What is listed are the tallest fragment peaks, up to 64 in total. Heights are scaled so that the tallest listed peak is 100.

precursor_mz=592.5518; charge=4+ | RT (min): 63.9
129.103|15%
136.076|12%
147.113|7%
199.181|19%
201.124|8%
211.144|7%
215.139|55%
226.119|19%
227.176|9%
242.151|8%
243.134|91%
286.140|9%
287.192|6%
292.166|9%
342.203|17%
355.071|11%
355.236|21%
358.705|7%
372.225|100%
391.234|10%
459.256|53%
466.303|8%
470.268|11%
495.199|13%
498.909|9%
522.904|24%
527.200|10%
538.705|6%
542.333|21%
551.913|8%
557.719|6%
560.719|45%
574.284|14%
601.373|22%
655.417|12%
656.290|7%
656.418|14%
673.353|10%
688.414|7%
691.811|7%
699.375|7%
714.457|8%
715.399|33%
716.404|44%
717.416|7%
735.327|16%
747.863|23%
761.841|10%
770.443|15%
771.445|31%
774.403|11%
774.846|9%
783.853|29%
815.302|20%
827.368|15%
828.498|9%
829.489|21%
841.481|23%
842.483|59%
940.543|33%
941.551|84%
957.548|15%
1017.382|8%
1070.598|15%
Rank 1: YKVPIISPSATSPDVTVDPQSK with a potassium ion in place of a proton (+37.956 Da); the site is not settled - 90%
Fragment matches: 459.256 [y4], 783.853 [y15(2+)], 747.863 [b14(2+)], 601.373 [b5], 735.327 [y14(2+)], 129.103 [y1-18], 827.368 [y16(2+)], 574.284 [y5], 136.076 [imm(Y)], 774.403 [y7], 470.268 [b4-18], 673.353 [y6], 391.234 [b3], 774.846 [y15-18(2+)], 286.140 [int. TSP], 292.166 [b2], 714.457 [b6], 691.811 [y13(2+)], 147.113 [y1], 656.290 [y12(2+)]

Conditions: organism=Moorella thermoacetica ATCC 39073. The sample: strain: ATCC 39073. The sample was digested using trypsin. The measurements used Orbitrap Fusion Lumos as the mass spectrometer and HCD for fragmentation.